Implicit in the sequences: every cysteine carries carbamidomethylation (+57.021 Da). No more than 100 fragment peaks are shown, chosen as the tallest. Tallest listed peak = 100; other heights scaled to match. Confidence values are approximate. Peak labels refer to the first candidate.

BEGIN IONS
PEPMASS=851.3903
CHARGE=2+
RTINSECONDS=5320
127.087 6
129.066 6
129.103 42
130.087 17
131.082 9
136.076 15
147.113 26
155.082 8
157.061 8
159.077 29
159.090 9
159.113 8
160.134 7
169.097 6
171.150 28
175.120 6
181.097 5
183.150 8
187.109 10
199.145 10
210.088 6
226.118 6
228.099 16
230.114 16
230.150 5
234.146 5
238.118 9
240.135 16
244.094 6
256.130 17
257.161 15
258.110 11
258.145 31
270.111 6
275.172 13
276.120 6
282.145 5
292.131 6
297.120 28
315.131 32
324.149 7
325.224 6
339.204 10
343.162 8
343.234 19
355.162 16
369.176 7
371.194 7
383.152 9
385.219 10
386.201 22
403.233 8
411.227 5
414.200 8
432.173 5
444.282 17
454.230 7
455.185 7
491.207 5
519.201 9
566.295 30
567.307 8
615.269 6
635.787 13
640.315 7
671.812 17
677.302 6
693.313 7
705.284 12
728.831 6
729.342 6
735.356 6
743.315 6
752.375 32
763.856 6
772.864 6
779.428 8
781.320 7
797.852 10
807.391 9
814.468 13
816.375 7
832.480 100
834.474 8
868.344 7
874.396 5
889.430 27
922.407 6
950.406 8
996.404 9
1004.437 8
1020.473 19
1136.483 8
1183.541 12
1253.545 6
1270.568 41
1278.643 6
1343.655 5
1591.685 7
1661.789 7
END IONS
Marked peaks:
mz,ion
147.11,y1 +K
275.17,y2 +Q
403.23,y3 +Q
566.30,y4 +Y
752.38,y5 +W
889.43,y6 +H
1020.47,y7 +M
1183.54,y8 +Y
1270.57,y9 +S
635.79,y9^2+
728.83,y11^2+ +SV
159.08,b2 +AS
950.41,b9
1136.48,b10 +W
129.10,y1-H2O
130.09,y1-NH3
257.16,y2-H2O
258.15,y2-NH3
385.22,y3-H2O
386.20,y3-NH3
735.36,y5-NH3
1253.55,y9-NH3
228.10,b3-H2O
315.13,b4-H2O
414.20,b5-H2O
131.08,a2
922.41,a9
432.17,YMH internal
455.19,MHW internal
519.20,SYMH internal
615.27,HWYQ internal
136.08,imm Y
159.09,imm W
Peptide call: ASSSVSYMHWYQQK
Estimated confidence: 0.99
Other contenders: none found
PTMs: none
Elemental formula: C76H108N20O23S
Calculated monoisotopic mass: 1700.7617 Da
Precursor mass error: +2.6 ppm
Share of listed intensity explained: 44%
Bond coverage: 11 of 13
Measured neutral mass: 1700.766 Da

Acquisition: The enzyme used for digestion was trypsin. The peptide ions were fragmented by HCD; the mass spectrometer was Q Exactive HF.